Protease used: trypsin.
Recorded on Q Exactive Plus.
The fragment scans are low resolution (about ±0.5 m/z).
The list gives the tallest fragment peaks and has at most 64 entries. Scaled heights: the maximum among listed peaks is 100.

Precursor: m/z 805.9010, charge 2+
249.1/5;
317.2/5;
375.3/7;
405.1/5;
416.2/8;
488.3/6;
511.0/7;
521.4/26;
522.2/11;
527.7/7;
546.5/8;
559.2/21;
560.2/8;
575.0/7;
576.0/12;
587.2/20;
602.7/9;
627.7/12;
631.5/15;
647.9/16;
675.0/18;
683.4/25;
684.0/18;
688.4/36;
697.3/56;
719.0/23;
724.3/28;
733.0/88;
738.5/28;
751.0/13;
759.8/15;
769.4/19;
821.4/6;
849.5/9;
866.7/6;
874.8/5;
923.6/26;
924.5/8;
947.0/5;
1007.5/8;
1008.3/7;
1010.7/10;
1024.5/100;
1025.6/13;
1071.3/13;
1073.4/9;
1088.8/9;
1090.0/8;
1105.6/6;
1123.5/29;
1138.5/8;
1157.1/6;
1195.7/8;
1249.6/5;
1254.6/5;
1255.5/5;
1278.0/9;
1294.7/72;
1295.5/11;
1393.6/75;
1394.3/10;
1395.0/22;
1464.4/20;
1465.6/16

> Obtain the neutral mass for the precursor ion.
Taking the proton mass 1.00728 off the m/z and then multiplying by 2 gives 1609.787 Da.

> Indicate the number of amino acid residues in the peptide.
Residues: 15.

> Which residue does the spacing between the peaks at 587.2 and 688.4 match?
Peak-to-peak difference 101.2; matches threonine (T), residue mass 101.0.

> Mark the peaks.
317.2 y3 | 416.2 y4 | 738.5 y7 | 923.6 y9 | 1024.5 y10 | 1123.5 y11 | 1254.6 y12 | 627.7 y12++ | 488.3 b4 | 587.2 b5 | 688.4 b6 | 1010.7 b9 | 1138.5 b10 | 1195.7 b11 | 1294.7 b12 | 647.9 b12++ | 1393.6 b13 | 697.3 b13++ | 733.0 b14++ | 1007.5 y10-NH3 | 1105.6 y11-H2O | 559.2 a5 | 924.5 y9 isotope | 1025.6 y10 isotope | 1255.5 y12 isotope | 1295.5 b12 isotope

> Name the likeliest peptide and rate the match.
LDQMVTGQHQGVVAQ [confident, 99%]

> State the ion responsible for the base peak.
m/z 1024.5 is identified as y10, representing the last 10 residues (TGQHQGVVAQ), charge 1+.

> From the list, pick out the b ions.
b4, b5, b6, b9, b10, b11, b12, b13 and b14.

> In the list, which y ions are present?
y3, y4, y7, y9, y10, y11 and y12.